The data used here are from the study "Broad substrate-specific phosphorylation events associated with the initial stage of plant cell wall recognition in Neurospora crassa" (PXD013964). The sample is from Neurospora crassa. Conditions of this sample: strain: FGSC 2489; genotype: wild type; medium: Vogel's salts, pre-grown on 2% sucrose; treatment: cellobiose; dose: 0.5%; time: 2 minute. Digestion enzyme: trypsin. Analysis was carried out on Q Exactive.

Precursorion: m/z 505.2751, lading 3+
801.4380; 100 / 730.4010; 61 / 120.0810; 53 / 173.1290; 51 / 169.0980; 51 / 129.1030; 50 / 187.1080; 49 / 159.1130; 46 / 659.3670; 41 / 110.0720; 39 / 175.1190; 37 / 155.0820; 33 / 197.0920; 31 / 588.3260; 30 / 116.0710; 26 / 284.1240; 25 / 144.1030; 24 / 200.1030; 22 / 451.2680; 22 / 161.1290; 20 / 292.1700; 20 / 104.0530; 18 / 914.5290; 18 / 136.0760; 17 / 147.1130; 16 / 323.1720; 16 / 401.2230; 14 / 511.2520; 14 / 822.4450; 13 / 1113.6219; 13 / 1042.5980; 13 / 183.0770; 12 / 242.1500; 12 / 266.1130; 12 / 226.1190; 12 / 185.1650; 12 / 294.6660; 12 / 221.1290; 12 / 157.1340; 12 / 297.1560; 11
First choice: E[Methyl]ASVAGAIAAAHYIR (probable)
Elemental formula: C67H108N20O20
Theoretical neutral mass: 1512.8049 Da
Share of listed intensity explained: 55%
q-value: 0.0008
Protein match: Fructose-bisphosphate aldolase (fba, P53444)
Residues: 83-97
Taxon: Neurospora crassa
Neutral mass: 1512.803 Da
Order taken from the database: E1-V4, G6-A7, Y13-I14
Fragment annotation:
801.4380; 100 = y7 / 730.4010; 61 = y6 / 120.0810; 53 = unknown / 173.1290; 51 = unknown / 169.0980; 51 = unknown / 129.1030; 50 = unknown / 187.1080; 49 = a2 / 159.1130; 46 = unknown / 659.3670; 41 = y5 / 110.0720; 39 = imm H / 175.1190; 37 = y1 / 155.0820; 33 = unknown / 197.0920; 31 = b2-18 / 588.3260; 30 = y4 / 116.0710; 26 = a1 / 284.1240; 25 = b3-18 / 144.1030; 24 = unknown / 200.1030; 22 = int AGA / 451.2680; 22 = y3 / 161.1290; 20 = unknown / 292.1700; 20 = unknown / 104.0530; 18 = unknown / 914.5290; 18 = y8 / 136.0760; 17 = imm Y / 147.1130; 16 = unknown / 323.1720; 16 = unknown / 401.2230; 14 = y7^2 / 511.2520; 14 = b6-18 / 822.4450; 13 = unknown / 1113.6219; 13 = y11 / 1042.5980; 13 = y10 / 183.0770; 12 = unknown / 242.1500; 12 = int GAI / 266.1130; 12 = unknown / 226.1190; 12 = unknown / 185.1650; 12 = unknown / 294.6660; 12 = y4^2 / 221.1290; 12 = unknown / 157.1340; 12 = unknown / 297.1560; 11 = unknown